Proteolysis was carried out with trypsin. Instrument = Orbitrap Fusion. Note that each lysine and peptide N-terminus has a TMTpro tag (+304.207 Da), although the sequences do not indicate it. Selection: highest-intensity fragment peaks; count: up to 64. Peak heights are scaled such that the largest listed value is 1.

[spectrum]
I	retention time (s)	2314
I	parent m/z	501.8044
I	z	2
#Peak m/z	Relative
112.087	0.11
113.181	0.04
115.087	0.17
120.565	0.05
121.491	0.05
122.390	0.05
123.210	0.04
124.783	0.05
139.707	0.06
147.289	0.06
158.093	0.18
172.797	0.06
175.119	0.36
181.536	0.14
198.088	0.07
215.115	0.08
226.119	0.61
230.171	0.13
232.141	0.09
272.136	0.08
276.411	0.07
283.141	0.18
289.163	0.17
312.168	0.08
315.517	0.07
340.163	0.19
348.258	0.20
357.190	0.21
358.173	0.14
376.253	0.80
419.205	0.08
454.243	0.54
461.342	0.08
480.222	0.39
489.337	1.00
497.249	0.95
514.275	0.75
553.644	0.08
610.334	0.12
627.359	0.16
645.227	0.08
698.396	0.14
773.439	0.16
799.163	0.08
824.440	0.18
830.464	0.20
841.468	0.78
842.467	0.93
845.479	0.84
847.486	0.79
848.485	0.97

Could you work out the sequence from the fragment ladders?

Precursor m/z 501.8044, charge 2+, neutral mass 1001.594 Da.

y ions, from the C-terminus, starting at water plus a proton (19.018):
y1 175.119: +156.101 = R
y2 232.141: +57.022 = G
y3 289.163: +57.022 = G
y5 514.275: +225.112 = a gap that could be P + Q
y6 627.359: +113.084 = L/I
Last y ion to MH+: 375.24 = A with the terminal +304.21

b-ion ladder, read starting at the N-terminus, from a single proton (1.007):
b1 376.253: +375.246 = A with the terminal +304.21
b2 489.337: +113.084 = L/I

The steps fix AL(225.112 Da)GGR, where a mass stands for residues that they leave open. L = Leu or Ile.

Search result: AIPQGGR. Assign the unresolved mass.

PQ accounts for the 225.112 gap (calc. 225.111).
Peptide mass: 1001.594 Da (calculated).

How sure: fairly confident, 95%
Peak identities: [(112.087, "imm(R-NH3)"), (158.093, "y1-NH3+"), (175.119, "y1+"), (215.115, "y2-NH3+"), (232.141, "y2+"), (272.136, "y3-NH3+"), (283.141, "int PQG"), (289.163, "y3+"), (340.163, "int PQGG"), (348.258, "a1+"), (376.253, "b1+"), (461.342, "a2+"), (489.337, "b2+"), (497.249, "y5-NH3+"), (514.275, "y5+"), (610.334, "y6-NH3+"), (627.359, "y6+")]